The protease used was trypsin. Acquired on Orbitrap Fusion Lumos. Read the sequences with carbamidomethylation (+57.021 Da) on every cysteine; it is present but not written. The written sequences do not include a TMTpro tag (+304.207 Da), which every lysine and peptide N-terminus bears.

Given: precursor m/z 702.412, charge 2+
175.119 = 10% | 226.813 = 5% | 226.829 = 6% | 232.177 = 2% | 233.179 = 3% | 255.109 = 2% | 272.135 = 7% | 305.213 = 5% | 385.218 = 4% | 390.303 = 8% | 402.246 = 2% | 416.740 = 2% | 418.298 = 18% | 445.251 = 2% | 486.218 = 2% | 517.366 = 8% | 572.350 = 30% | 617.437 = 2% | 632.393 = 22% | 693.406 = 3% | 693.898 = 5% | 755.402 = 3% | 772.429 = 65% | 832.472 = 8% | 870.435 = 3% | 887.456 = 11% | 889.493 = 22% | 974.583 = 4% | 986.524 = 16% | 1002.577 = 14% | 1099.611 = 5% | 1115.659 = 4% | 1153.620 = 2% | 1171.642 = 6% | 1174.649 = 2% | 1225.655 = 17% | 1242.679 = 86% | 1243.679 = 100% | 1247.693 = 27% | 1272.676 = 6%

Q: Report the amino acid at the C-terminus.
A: It is arginine (R).

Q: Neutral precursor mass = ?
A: 1402.809 Da, calculated as (m/z − 1.00728) × 2.

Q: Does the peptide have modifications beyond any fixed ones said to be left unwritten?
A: None to report.

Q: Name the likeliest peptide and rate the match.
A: LVDAEGLINR (0.99)

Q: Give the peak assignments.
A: 772.429 -> y7 | 572.350 -> y5 | 889.493 -> b6 | 632.393 -> b3 | 418.298 -> b1 | 986.524 -> y9 | 1002.577 -> b7 | 887.456 -> y8 | 175.119 -> y1 | 390.303 -> a1 | 832.472 -> b5 | 517.366 -> b2 | 272.135 -> y2-NH3 | 693.898 -> p-NH3^2+ | 305.213 -> whole tag | 974.583 -> a7 | 1115.659 -> b8 | 385.218 -> y3-NH3 | 755.402 -> y7-NH3 | 870.435 -> y8-NH3 | 693.406 -> p-H2O^2+ | 402.246 -> y3

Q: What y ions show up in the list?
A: y1, y3, y5, y7, y8 and y9.

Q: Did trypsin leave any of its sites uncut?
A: There are none.

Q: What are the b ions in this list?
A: b1, b2, b3, b5, b6, b7 and b8.

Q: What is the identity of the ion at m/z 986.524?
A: The peak at m/z 986.524 is assigned to y9, which represents the last 9 residues (VDAEGLINR), charge 1+.